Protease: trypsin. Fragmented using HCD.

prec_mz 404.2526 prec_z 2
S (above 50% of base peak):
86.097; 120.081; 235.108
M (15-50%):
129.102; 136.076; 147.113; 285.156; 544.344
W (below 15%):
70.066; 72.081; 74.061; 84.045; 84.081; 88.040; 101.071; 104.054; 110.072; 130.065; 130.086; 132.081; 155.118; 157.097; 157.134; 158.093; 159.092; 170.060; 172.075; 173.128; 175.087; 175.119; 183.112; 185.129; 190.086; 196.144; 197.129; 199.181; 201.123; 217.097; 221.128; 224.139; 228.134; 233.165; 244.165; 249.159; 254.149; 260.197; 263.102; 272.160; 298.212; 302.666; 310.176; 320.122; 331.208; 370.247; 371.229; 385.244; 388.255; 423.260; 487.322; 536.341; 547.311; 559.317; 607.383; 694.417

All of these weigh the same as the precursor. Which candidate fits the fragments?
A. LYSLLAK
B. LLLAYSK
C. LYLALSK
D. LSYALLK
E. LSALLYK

LSALLYK, candidate E. Per candidate, the matched b and y ions number 2 for A, 2 for B, 2 for C, 5 for D and 9 for E.

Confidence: 99%
Interpreted peaks: 86.097: immonium L/I | 129.102: y1-H2O+ | 147.113: y1+ | 136.076: immonium Y | 310.176: y2+ | 84.081: immonium K-NH3 | 272.160: b3+ | 173.128: a2+ | 130.086: y1-NH3+ | 201.123: b2+ | 694.417: y6+ | 423.260: y3+ | 298.212: int. ALL | 385.244: b4+ | 607.383: y5+ | 183.112: b2-H2O+ | 254.149: b3-H2O+ | 244.165: a3+ | 536.341: y4+